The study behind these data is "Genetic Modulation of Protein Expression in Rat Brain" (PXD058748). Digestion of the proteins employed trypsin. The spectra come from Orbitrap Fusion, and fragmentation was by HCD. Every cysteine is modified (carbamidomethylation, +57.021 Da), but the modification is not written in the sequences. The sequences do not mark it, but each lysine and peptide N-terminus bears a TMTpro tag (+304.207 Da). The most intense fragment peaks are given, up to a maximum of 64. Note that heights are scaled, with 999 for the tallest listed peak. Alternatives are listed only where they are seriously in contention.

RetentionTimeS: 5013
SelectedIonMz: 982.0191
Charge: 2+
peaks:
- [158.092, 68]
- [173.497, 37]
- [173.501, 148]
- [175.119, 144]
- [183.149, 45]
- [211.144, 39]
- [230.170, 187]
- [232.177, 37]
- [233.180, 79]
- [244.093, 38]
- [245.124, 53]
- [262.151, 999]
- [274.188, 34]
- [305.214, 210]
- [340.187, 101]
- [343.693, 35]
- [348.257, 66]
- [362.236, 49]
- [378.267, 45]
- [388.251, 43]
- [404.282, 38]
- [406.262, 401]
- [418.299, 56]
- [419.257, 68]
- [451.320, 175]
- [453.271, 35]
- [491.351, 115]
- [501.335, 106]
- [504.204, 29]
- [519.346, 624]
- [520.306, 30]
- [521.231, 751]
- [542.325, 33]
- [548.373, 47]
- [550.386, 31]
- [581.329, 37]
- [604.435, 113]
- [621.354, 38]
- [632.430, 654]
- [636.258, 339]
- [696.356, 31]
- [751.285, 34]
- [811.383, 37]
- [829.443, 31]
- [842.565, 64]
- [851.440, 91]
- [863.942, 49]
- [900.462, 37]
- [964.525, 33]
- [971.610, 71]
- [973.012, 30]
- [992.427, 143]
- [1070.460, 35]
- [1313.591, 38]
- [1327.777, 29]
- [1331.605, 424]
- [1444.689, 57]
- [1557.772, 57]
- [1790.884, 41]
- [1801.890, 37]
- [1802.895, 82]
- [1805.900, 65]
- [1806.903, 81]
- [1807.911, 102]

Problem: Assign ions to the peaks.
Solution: 175.12: y1 | 262.15: y2 | 521.23: y5 | 636.26: y6 | 751.29: y7 | 992.43: y9 | 1331.61: y12 | 1444.69: y13 | 1557.77: y14 | 406.26: b1 | 519.35: b2 | 632.43: b3 | 842.57: b5 | 971.61: b6 | 1327.78: b9 | 158.09: y1-NH3 | 245.12: y2-NH3 | 504.20: y5-NH3 | 1313.59: y12-H2O | 501.34: b2-H2O | 378.27: a1 | 491.35: a2 | 604.44: a3 | 973.01: precursor-H2O 2+ | 183.15: internal LP-CO | 211.14: internal LP | 244.09: internal QD | 340.19: internal PLE | 453.27: internal LPLE | 581.33: internal PLELQ | 696.36: internal PLELQD | 305.21: intact tag

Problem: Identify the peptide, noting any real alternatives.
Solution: TLLPLELQDDGSDSR
Probability: 99%
Competing matches: none close

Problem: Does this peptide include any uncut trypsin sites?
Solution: No site was missed.

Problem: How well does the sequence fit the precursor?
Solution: Error +0.3 ppm vs. calculated m/z 982.0188.